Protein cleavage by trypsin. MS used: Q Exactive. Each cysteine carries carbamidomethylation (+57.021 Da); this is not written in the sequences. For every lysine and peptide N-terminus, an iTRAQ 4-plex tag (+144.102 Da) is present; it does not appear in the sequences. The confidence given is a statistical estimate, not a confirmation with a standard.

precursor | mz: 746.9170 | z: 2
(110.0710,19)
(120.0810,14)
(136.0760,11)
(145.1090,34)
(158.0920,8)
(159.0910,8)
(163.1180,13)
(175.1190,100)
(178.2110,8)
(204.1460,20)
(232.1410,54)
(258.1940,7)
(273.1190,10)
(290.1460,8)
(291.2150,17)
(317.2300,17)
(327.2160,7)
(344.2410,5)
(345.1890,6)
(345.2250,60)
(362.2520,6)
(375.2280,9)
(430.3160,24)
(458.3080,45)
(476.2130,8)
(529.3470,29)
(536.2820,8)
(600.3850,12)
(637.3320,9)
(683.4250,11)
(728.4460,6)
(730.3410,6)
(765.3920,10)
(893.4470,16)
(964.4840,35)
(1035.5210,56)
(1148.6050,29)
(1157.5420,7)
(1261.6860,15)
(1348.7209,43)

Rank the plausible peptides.
SLLAAQQTFVDR
Conf.: high, 99%
Also possible: none in contention

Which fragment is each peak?
120.0810 [Imm-F], 145.1090 [tag ion], 158.0920 [y1-NH3], 175.1190 [y1], 204.1460 [a1], 232.1410 [b1], 273.1190 [y2-NH3], 290.1460 [y2], 317.2300 [a2], 327.2160 [b2-H2O], 345.2250 [b2], 430.3160 [a3], 458.3080 [b3], 529.3470 [b4], 536.2820 [y4], 600.3850 [b5], 637.3320 [y5], 728.4460 [b6], 765.3920 [y6], 893.4470 [y7], 964.4840 [y8], 1035.5210 [y9], 1148.6050 [y10], 1261.6860 [y11]